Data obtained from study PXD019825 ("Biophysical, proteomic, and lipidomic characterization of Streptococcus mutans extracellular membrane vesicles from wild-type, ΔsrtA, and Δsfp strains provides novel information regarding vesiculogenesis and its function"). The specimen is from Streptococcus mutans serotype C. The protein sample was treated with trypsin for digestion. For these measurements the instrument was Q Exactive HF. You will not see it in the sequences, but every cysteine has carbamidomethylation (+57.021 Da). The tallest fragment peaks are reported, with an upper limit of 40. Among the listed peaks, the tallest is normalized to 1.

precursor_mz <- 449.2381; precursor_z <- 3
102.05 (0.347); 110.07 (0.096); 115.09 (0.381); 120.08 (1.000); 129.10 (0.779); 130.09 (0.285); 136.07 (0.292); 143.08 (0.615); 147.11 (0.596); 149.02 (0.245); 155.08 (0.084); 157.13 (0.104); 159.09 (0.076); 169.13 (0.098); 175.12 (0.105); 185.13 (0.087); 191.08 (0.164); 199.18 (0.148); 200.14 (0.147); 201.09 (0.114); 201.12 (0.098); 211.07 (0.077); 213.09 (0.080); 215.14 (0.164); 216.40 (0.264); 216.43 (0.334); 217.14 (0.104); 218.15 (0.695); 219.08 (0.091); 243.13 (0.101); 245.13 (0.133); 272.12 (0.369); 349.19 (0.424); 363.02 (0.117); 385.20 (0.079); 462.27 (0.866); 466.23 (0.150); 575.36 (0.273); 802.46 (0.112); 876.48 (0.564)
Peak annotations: 102.05 is Imm-E | 115.09 is a2+ | 129.10 is y1-H2O+ | 130.09 is y1-NH3+ | 143.08 is b2+ | 147.11 is y1+ | 157.13 is internal AI-CO | 185.13 is internal AI | 200.14 is y2-H2O+ | 201.09 is internal AE | 201.12 is y2-NH3+ | 215.14 is internal EI-CO | 217.14 is internal LM-CO | 218.15 is y2+ | 243.13 is internal EI | 245.13 is internal LM | 272.12 is b3+ | 349.19 is y3+ | 385.20 is b4+ | 462.27 is y4+ | 575.36 is y5+
Best hit: AAEIEADAILMAK
Certainty: high, 99%
Molecular formula: C58H100N14O20S
Monoisotopic mass: 1344.6959 Da
Mass error: -2.5 ppm
Intensity explained: 62%
Protein's organism: Streptococcus mutans
Order not fixed by the main ion series: E5-A8